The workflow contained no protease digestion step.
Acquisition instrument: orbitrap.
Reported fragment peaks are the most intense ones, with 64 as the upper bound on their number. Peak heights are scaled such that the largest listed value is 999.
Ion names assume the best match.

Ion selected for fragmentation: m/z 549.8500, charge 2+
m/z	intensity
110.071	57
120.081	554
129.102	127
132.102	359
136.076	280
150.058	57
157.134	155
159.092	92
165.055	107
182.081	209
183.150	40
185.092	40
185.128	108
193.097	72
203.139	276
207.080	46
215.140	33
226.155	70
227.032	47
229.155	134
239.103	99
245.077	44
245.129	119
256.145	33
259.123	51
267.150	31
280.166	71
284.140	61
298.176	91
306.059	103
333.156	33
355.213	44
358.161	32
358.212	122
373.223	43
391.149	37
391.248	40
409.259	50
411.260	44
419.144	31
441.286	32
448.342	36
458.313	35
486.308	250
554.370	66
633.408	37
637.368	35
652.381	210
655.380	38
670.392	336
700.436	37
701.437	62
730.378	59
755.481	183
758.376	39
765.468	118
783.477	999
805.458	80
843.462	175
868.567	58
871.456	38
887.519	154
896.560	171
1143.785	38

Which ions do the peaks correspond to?
132.102,y1
203.139,y2
226.155,b2
373.223,b3
486.308,b4
670.392,b6
783.477,b7
896.560,b8
185.128,y2-18
355.213,b3-18
652.381,b6-18
765.468,b7-18
458.313,a4
755.481,a7
868.567,a8
185.092,int PS
245.129,int PF
280.166,int LPS-18
298.176,int LPS
358.212,int PFL
411.260,int LPSI
655.380,int PFLPSI
120.081,Imm-F

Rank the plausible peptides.
KPFLPSIIAL, confident, 99%

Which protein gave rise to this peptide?
Exportin-6 (XPO6, Q96QU8), residues 908 to 917.